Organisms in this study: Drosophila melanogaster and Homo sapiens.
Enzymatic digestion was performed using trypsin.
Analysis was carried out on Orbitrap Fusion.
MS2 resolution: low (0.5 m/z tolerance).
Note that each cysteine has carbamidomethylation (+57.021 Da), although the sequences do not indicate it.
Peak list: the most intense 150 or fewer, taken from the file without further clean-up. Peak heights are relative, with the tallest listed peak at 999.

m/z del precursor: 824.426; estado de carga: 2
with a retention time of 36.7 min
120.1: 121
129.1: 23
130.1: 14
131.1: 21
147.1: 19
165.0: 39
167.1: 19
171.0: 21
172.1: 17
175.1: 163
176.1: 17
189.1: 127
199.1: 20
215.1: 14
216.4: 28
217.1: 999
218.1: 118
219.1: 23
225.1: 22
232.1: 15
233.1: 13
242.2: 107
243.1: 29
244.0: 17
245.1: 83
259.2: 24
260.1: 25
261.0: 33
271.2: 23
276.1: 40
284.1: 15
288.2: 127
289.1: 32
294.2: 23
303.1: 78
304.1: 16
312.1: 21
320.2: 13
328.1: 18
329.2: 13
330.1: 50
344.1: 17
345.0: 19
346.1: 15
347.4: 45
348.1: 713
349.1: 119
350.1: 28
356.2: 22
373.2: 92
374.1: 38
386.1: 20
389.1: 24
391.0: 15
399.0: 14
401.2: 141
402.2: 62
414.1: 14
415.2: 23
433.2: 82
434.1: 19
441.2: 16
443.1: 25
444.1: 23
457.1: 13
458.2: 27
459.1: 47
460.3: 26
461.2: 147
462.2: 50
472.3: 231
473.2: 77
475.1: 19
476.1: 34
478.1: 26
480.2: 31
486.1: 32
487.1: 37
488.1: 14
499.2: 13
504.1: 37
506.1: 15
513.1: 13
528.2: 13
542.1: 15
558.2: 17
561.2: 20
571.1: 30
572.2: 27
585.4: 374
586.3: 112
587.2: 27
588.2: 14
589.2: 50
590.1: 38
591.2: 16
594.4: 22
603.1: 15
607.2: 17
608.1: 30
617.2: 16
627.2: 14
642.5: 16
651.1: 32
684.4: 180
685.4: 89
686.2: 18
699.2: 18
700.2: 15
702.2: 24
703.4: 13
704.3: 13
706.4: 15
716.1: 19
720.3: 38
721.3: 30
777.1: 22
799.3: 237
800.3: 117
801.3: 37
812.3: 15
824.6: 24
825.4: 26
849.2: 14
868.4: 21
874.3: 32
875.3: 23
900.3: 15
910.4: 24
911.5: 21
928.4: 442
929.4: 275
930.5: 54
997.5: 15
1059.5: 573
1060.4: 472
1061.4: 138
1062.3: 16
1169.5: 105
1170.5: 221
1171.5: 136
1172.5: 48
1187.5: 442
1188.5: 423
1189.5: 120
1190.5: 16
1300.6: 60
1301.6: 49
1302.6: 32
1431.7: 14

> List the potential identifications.
SEMIQMEDVLALIR (confidence 0.99)

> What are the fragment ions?
- y1, 175.1
- y2, 288.2
- y3, 401.2
- y4, 472.3
- y5, 585.4
- y6, 684.4
- y7, 799.3
- y8, 928.4
- y9, 1059.5
- y10, 1187.5
- y10²⁺, 594.4
- y11, 1300.6
- b2, 217.1
- b3, 348.1
- b4, 461.2
- b5, 589.2
- b6, 720.3
- y2-NH3, 271.2
- y8-H2O, 910.4
- y10-H2O, 1169.5
- y10-NH3, 1170.5
- b2-H2O, 199.1
- b3-H2O, 330.1
- b4-H2O, 443.1
- b5-H2O, 571.1
- b6-H2O, 702.2
- a2, 189.1
- a4, 433.2
- a5, 561.2
- b4+i, 462.2
- y4+i, 473.2
- y5+i, 586.3
- y6+i, 685.4
- b6-H2O+i, 703.4
- y7+i, 800.3
- y8+i, 929.4
- y9+i, 1060.4
- y10-NH3+i, 1171.5
- y11+i, 1301.6

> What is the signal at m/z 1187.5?
m/z 1187.5 represents y10, namely the last 10 residues (QMEDVLALIR), charge 1+.

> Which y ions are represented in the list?
y1, y2, y3, y4, y5, y6, y7, y8, y9, y10 and y11.

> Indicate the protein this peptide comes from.
E3 ubiquitin-protein ligase Bre1 (Bre1, Q9VRP9, Drosophila melanogaster), residues 452 to 465.

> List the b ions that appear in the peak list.
b2, b3, b4, b5 and b6.